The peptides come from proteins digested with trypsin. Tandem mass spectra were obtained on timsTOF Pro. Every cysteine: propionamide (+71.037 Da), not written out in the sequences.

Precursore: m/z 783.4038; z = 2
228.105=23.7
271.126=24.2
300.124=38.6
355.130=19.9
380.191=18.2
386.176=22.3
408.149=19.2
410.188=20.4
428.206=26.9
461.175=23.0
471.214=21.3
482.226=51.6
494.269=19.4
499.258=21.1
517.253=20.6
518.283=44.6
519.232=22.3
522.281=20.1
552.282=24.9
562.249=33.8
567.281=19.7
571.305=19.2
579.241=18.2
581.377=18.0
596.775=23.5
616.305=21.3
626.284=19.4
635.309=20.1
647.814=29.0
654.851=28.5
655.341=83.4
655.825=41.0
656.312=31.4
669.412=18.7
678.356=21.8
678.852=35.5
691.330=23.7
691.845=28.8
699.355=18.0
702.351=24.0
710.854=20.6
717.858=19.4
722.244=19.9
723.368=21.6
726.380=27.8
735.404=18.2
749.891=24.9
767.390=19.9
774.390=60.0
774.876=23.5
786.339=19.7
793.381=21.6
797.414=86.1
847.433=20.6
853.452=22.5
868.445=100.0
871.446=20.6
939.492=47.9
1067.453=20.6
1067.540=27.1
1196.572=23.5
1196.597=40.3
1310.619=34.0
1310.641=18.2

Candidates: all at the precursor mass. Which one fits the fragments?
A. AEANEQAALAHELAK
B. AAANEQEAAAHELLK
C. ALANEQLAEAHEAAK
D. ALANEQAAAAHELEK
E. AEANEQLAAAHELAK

Option D: ALANEQAAAAHELEK. Number of matched b and y ions: 0 for A, 0 for B, 7 for C, 12 for D and 0 for E.

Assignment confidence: firm
Ions assigned:
518.283	y4
655.341	y5
726.380	y6
797.414	y7
868.445	y8
939.492	y9
1067.540	y10
1196.597	y11
1310.641	y12
655.825	y12++
691.330	y13++
499.258	b5
482.226	b5-NH3
774.390	precursor-H2O++
774.876	precursor-NH3++
380.191	int HEL